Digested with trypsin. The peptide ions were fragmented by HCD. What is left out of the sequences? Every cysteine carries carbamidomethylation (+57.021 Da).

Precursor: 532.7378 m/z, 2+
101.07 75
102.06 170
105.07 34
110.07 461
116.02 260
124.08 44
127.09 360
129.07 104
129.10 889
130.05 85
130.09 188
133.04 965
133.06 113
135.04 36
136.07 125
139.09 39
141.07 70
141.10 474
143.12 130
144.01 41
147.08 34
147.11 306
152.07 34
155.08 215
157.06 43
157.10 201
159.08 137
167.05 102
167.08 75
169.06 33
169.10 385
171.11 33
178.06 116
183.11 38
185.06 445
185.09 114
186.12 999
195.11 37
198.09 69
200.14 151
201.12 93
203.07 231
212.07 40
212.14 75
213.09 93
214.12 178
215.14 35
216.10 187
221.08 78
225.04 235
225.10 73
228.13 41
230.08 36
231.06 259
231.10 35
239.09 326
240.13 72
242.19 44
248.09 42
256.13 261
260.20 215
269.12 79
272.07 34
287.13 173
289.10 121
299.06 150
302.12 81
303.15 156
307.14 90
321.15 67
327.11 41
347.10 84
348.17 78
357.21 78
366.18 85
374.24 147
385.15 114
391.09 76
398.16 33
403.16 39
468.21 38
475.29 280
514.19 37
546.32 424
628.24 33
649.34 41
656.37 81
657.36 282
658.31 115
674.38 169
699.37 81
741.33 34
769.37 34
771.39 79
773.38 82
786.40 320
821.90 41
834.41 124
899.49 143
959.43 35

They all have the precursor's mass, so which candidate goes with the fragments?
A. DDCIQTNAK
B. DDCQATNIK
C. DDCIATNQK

Answer: B, DDCQATNIK. The number of matched b and y ions is 5 for A, 9 for B and 5 for C.

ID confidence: firm
Explained peaks: 147.11 y1 +K, 260.20 y2 +I, 374.24 y3 +N, 475.29 y4 +T, 546.32 y5 +A, 674.38 y6 +Q, 834.41 y7 +C, 231.06 b2 +DD, 391.09 b3 +C, 129.10 y1-H2O, 130.09 y1-NH3, 242.19 y2-H2O, 357.21 y3-NH3, 656.37 y6-H2O, 657.36 y6-NH3, 203.07 a2, 101.07 Q immonium, 133.04 C(cam) immonium